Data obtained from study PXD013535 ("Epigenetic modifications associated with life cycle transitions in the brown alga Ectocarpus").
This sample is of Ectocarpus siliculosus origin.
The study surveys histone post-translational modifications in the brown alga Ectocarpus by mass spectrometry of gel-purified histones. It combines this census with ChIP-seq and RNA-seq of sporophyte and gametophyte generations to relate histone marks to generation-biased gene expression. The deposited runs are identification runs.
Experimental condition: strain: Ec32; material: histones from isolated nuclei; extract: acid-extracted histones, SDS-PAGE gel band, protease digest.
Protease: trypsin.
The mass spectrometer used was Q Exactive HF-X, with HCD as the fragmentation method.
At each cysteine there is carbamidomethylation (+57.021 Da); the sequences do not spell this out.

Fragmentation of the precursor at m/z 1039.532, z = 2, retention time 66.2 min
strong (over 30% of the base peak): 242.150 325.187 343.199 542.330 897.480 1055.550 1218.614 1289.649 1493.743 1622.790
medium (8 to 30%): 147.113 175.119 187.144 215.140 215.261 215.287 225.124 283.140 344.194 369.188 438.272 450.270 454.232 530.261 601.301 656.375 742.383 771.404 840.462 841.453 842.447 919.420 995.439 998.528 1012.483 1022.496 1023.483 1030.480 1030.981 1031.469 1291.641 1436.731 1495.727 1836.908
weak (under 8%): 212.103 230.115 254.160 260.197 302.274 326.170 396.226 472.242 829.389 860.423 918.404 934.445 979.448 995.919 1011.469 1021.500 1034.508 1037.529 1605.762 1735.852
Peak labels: 147.113 -> y1 +K; 260.197 -> y2 +L; 542.330 -> y5 +PGQ; 656.375 -> y6 +N; 840.462 -> y8 +PS; 897.480 -> y9 +G; 998.528 -> y10 +T; 1055.550 -> y11 +G; 1218.614 -> y12 +Y; 1289.649 -> y13 +A; 1436.731 -> y14 +F; 1493.743 -> y15 +G; 1622.790 -> y16 +E; 1836.908 -> y18 +TI; 242.150 -> b2 +LQ; 343.199 -> b3 +T; 601.301 -> y12-NH3++; 1605.762 -> y16-NH3; 225.124 -> b2-NH3; 325.187 -> b3-H2O; 326.170 -> b3-NH3; 438.272 -> b4-H2O; 771.404 -> b7-H2O; 842.447 -> b8-H2O; 187.144 -> int. TI-CO; 212.103 -> int. NP; 215.140 -> int. TI; 230.115 -> int. QT; 283.140 -> int. PGQ; 396.226 -> int. PGQL; 472.242 -> int. QTIE
Best hit: LQTIEGFAYGTGPSNPGQLK (near certain)
Modified residues: none; Elemental formula: C93H144N24O30; Calculated mass: 2077.0480 Da; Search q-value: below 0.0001; Protein's organism: Ectocarpus siliculosus; Precursor neutral mass: 2077.049 Da; Order not shown by the fragments: L1-Q2, P13-S14, P16-Q18